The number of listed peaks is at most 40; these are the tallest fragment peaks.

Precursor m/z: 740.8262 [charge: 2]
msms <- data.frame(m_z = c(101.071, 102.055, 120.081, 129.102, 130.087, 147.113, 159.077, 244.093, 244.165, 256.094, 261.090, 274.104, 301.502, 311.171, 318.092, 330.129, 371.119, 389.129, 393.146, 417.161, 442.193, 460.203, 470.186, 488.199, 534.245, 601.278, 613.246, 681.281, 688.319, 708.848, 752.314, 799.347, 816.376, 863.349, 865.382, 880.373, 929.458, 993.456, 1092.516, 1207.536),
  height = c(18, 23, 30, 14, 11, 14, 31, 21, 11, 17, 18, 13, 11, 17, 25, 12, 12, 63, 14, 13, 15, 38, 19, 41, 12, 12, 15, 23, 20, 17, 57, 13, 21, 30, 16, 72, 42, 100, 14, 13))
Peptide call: ASDDVLQAM[+15.9949]EEEK
How sure: very high, 99%
Also possible: none close
PTMs: oxidation on M9
Mass error: -1.4 ppm
Bonds covered: 9 of 12
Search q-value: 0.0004
Organism: Gallus gallus
Order taken from the database: A1-S2
Fragment assignments: imm(Q) = 101.07, imm(E) = 102.06, y1-H2O = 129.10, y1-NH3 = 130.09, y1 = 147.11, b2 = 159.08, b3-H2O = 256.09, b3 = 274.10, int. SDD = 318.09, int. DDV = 330.13, b4-H2O = 371.12, b4 = 389.13, int. SDDV = 417.16, a5 = 460.20, b5-H2O = 470.19, b5 = 488.20, y4 = 534.25, b6 = 601.28, y5 = 681.28, y6-CH4SO = 688.32, y6 = 752.31, y7-CH4SO = 816.38, y7-NH3 = 863.35, y7 = 880.37, y8-CH4SO = 929.46, y8 = 993.46, y9 = 1092.52, y10 = 1207.54

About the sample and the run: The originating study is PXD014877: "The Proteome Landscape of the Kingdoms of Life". The sample: organism: Gallus gallus; fraction: high-pH fraction 7. Protease for the digest: trypsin. Run on Q Exactive, fragmented with HCD.